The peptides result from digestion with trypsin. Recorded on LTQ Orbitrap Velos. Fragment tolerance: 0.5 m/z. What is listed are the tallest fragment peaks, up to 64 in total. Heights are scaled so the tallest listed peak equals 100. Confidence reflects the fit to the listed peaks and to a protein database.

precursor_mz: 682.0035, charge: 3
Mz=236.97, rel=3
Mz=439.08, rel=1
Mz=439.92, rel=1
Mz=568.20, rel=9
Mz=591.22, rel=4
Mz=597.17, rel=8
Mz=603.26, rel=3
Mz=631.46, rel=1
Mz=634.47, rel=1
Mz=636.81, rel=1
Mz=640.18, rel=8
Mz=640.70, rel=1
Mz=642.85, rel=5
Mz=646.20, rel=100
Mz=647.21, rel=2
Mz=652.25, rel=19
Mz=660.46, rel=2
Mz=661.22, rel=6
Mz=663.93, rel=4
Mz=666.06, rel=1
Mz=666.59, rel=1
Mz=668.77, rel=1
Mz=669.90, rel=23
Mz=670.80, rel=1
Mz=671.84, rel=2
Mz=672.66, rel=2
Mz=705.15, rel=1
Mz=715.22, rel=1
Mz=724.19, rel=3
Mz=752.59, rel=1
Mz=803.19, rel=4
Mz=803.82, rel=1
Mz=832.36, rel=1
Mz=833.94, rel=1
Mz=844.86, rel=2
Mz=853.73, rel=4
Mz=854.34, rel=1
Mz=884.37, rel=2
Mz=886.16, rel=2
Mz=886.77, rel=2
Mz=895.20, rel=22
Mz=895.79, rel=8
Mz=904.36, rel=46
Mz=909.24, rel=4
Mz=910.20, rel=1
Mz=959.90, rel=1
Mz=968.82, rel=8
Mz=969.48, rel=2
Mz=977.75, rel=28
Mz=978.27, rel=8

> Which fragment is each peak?
236.97 y2 +FA
597.17 y6
909.24 y9 +PSQ
568.20 b9^2
724.19 b12^2 +PSQ
803.19 b14^2 +GT
853.73 b15^2 +T
904.36 b16^2 +T
977.75 b17^2 +F
844.86 b15-H2O^2
895.20 b16-H2O^2
968.82 b17-H2O^2
910.20 y9 iso1

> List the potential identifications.
YLTWASRQEPSQGTTTFA
Conf.: confident, 99%

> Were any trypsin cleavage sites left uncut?
missed=1; after R7.

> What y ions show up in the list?
y2, y6 and y9.